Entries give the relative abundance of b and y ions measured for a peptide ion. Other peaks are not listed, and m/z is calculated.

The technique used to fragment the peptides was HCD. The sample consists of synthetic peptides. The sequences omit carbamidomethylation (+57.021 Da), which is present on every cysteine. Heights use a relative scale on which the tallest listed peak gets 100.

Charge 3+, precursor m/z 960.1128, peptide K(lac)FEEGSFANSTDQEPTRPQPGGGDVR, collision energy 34
175.119	42	y1
274.187	100	y2
332.153	4	b5(2+)
348.192	24	b2
389.214	4	y3
477.234	20	b3
618.826	10	y12(2+)
657.331	7	y7
747.376	21	y14(2+)
882.443	11	y9
898.930	4	y17(2+)
955.951	10	y18(2+)
991.470	7	y19(2+)
1065.004	6	y20(2+)
1137.031	10	y22(2+)
1201.552	9	y23(2+)

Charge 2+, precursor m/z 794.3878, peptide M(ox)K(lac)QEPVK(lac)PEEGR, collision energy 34
175.119	9	y1
232.140	11	y2
348.159	35	b2
361.183	8	y3
394.201	2	y6(2+)
476.217	21	b3
490.226	1	y4
492.261	3	y8(2+)
587.278	65	y5
605.260	14	b4
787.394	19	y6
801.381	2	b6
886.463	5	y7
983.516	100	y8
1001.497	2	b7
1112.558	35	y9
1240.617	29	y10
1440.733	2	y11

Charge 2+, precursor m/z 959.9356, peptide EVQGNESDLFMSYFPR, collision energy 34
175.119	23	y1
229.118	11	b2
272.172	84	y2
357.177	9	b3
414.198	4	b4
419.240	54	y3
528.241	4	b5
582.303	30	y4
657.284	4	b6
669.336	82	y5
744.316	2	b7
800.376	81	y6
947.444	100	y7
1060.528	79	y8
1175.555	49	y9
1262.587	96	y10
1391.630	44	y11
1505.673	25	y12
1562.694	76	y13
1690.753	7	y14

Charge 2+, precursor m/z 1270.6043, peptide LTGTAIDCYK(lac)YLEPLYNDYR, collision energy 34
175.119	18	y1
215.139	5	b2
338.182	55	y2
444.245	11	b5
453.209	5	y3
567.252	9	y4
730.315	7	y5
843.400	4	y6
940.452	100	y7
1069.495	38	y8
1182.579	32	y9
1345.642	35	y10
1545.758	28	y11
1708.822	7	y12